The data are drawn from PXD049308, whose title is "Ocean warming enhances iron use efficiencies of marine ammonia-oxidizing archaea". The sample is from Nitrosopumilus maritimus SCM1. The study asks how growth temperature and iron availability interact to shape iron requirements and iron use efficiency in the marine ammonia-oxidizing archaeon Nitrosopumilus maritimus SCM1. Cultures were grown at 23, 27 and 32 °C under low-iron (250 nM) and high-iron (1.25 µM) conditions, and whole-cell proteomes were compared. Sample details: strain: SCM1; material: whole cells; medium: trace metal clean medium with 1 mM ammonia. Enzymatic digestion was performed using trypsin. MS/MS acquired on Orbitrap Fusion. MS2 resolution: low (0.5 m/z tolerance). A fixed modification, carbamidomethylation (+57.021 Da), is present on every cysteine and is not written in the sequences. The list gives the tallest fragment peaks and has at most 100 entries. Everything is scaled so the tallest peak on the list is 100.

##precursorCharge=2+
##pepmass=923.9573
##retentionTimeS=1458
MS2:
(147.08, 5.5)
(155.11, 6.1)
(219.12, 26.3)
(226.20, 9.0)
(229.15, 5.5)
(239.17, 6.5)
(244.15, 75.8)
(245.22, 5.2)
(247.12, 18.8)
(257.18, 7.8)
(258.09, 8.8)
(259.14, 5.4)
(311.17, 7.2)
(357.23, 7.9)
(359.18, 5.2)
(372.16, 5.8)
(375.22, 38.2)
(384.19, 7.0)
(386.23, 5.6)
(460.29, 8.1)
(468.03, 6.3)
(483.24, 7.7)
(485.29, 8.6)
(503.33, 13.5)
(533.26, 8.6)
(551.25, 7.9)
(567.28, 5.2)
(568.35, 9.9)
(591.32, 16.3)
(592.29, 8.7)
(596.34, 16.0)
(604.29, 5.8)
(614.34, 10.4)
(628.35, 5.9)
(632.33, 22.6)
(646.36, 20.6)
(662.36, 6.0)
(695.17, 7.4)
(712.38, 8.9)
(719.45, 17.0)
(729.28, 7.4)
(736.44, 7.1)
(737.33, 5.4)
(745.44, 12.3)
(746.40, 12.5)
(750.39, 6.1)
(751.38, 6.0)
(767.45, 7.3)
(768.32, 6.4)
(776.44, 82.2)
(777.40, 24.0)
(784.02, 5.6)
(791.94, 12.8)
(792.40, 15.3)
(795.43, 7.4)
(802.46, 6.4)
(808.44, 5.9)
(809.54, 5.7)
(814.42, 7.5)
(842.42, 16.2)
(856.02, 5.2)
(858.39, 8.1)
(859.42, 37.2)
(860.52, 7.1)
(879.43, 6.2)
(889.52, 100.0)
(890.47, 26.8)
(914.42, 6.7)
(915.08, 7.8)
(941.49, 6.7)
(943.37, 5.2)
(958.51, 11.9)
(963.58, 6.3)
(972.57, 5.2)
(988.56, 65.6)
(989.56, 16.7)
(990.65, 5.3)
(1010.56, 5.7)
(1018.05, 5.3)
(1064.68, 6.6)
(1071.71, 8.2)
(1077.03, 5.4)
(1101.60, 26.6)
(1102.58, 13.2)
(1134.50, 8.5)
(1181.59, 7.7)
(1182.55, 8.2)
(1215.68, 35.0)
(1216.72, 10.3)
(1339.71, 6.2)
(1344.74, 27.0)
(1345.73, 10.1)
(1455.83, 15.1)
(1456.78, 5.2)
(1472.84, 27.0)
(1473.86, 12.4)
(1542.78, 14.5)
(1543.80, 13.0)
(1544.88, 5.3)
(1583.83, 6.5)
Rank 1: M[Oxidation]VQQENLVIGGAMTDPK
Confidence: 99%
Molecular formula: C77H131N21O27S2
Calculated mass: 1845.8965 Da
Precursor error: +1.9 ppm
Intensity explained: 69%
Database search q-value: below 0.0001
Protein: Vinylacetyl-CoA Delta-isomerase (Nmar_0207, A9A1Y2)
Protein's organism: Nitrosopumilus maritimus
Residues whose order the peaks leave open: M1-V2
Annotated peaks: y1+ 147.08, a2+ 219.12, y2-H2O+ 226.20, b2-H2O+ 229.15, y2+ 244.15, b2+ 247.12, b3-H2O+ 357.23, y3+ 359.18, b3+ 375.22, y4+ 460.29, b4-H2O+ 485.29, b4+ 503.33, y5+ 591.32, a5+ 604.29, b5-H2O+ 614.34, b5+ 632.33, y6+ 662.36, y7+ 719.45, b6-NH3+ 729.28, b6+ 746.40, y8+ 776.44, y8+ isotope 777.40, y15-H2O++ 791.94, b7-NH3+ 842.42, b7+ 859.42, b7+ isotope 860.52, y9+ 889.52, y9+ isotope 890.47, precursor-H2O++ 915.08, b8-NH3+ 941.49, b8+ 958.51, y10+ 988.56, y10+ isotope 989.56, b9+ 1071.71, y11+ 1101.60, y11+ isotope 1102.58, y12+ 1215.68, y12+ isotope 1216.72, y13+ 1344.74, y13+ isotope 1345.73, y14-NH3+ 1455.83, y14-NH3+ isotope 1456.78, y14+ 1472.84, y14+ isotope 1473.86, y15-NH3+ 1583.83